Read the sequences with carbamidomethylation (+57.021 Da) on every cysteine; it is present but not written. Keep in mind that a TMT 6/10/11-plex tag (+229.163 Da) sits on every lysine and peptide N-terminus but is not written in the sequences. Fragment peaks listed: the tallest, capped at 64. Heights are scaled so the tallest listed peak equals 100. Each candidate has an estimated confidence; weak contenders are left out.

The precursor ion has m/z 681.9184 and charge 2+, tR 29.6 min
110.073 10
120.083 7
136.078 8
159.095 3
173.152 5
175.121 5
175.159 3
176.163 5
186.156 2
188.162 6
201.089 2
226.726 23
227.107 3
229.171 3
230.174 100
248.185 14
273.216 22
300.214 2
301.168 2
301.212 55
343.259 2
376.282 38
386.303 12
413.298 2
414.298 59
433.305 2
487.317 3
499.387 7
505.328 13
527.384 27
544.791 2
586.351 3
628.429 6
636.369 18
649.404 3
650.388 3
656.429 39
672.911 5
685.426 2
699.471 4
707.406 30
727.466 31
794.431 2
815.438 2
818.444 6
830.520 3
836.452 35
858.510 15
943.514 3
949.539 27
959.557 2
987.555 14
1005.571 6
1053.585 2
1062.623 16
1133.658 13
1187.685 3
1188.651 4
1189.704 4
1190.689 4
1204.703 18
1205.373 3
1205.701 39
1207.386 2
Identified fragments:
201.09 internal-EA
230.17 tag ion
273.22 a1
301.21 b1
376.28 y1
386.30 a2
414.30 b2
487.32 y2-H2O
499.39 a3
505.33 y2
527.38 b3
628.43 a4
636.37 y3
656.43 b4
672.91 parent-H2O²⁺
699.47 a5
707.41 y4
727.47 b5
818.44 y5-H2O
830.52 a6
836.45 y5
858.51 b6
949.54 y6
959.56 a7
987.56 b7
1062.62 y7
Candidate peptides:
- ALIEAMEK (confident, 99%)
Mass error: +16.7 ppm
Bond coverage: 7 of 7
Order not fixed by the main ion series: none

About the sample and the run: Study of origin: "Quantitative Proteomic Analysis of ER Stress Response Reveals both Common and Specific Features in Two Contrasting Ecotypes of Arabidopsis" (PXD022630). Sample from Arabidopsis thaliana. Sample conditions: material: whole seedlings. Digested with trypsin. These are HCD spectra acquired on Q Exactive.